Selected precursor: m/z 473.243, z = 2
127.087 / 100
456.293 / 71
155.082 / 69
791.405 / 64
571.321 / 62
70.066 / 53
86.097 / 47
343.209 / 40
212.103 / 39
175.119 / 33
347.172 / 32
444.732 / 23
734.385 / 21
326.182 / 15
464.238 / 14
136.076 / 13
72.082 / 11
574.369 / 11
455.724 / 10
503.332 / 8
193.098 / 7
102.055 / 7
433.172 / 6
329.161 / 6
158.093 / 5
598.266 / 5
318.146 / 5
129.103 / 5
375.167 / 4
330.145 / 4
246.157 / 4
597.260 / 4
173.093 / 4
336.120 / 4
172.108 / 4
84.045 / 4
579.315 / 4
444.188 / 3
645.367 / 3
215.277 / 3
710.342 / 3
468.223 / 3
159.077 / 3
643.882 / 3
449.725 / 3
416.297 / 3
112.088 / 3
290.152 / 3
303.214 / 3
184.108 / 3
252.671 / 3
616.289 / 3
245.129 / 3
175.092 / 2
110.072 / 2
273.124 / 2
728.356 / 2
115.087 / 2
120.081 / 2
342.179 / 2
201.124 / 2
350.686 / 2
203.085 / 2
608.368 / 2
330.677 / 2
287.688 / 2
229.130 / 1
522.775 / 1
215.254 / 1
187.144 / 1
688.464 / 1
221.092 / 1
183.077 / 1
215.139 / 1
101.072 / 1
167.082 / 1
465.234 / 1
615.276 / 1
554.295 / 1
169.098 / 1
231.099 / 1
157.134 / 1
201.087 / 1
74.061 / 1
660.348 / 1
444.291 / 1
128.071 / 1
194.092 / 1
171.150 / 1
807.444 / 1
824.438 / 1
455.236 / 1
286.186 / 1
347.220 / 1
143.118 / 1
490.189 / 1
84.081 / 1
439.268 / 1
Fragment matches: 175.119 [y_1 +R], 246.157 [y_2 +A], 343.209 [y_3 +P], 456.293 [y_4 +L], 571.321 [y_5 +D], 734.385 [y_6 +Y], 791.405 [y_7 +G], 444.732 [y_8²⁺ +P], 155.082 [b_2 +GP], 212.103 [b_3 +G], 375.167 [b_4 +Y], 490.189 [b_5 +D], 158.093 [y_1-NH3], 229.130 [y_2-NH3], 326.182 [y_3-NH3], 439.268 [y_4-NH3], 554.295 [y_5-NH3], 194.092 [b_3-H2O], 127.087 [a_2], 184.108 [a_3], 347.172 [a_4], 464.238 [precursor-H2O²⁺], 169.098 [int PA], 193.098 [int GY-CO], 221.092 [int GY], 318.146 [int PGY], 336.120 [int GYD], 433.172 [int PGYD], 70.066 [imm P], 86.097 [imm L/I], 112.088 [imm R-NH3], 136.076 [imm Y]
Peptide candidates: {"GPGYDLPAR": "99%"}
Calculated mass: 944.4716 Da; Bonds covered: 8 of 8; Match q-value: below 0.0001; Measured neutral mass: 944.471 Da
Apparently also in the isolation window: EAEREILASIKR (3+), giving 201.087 [b_2], 303.214 [y_2], 416.297 [y_3], 503.332 [y_4], 574.369 [y_5], 615.276 [b_5], 728.356 [b_6]

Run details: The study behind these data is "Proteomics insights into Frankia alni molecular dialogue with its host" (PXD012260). Sample organism: Frankia alni ACN14a. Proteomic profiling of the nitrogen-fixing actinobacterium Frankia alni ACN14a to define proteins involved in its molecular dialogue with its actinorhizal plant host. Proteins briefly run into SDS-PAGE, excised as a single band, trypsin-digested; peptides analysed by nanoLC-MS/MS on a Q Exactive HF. Digested with trypsin.